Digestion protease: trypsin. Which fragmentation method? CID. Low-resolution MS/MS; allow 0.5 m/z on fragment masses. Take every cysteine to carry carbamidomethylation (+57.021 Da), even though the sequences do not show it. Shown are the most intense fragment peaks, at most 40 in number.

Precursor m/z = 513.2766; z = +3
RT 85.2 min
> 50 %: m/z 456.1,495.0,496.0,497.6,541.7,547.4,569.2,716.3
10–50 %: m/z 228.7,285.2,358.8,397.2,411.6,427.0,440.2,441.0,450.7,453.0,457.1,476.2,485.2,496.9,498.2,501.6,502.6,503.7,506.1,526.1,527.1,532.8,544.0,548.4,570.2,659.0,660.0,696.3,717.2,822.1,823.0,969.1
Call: ESDLVDYFIPLVK (99%)
Mass error: +0.3 ppm
Cleavages seen: 7 of 12
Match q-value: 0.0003
Stretches of unproven order: E1-L4, P10-V12
Matched peaks:
456.1,y4
228.7,y4^2+
569.2,y5
285.2,y5^2+
716.3,y6
358.8,y6^2+
440.2,y7^2+
497.6,y8^2+
547.4,y9^2+
544.0,b5
659.0,b6
822.1,b7
411.6,b7^2+
969.1,b8
485.2,b8^2+
541.7,b9^2+
696.3,b12^2+
526.1,b5-18
476.2,b8-18^2+
532.8,b9-18^2+
457.1,y4 isotope
527.1,b5-18 isotope
570.2,y5 isotope
660.0,b6 isotope
717.2,y6 isotope
823.0,b7 isotope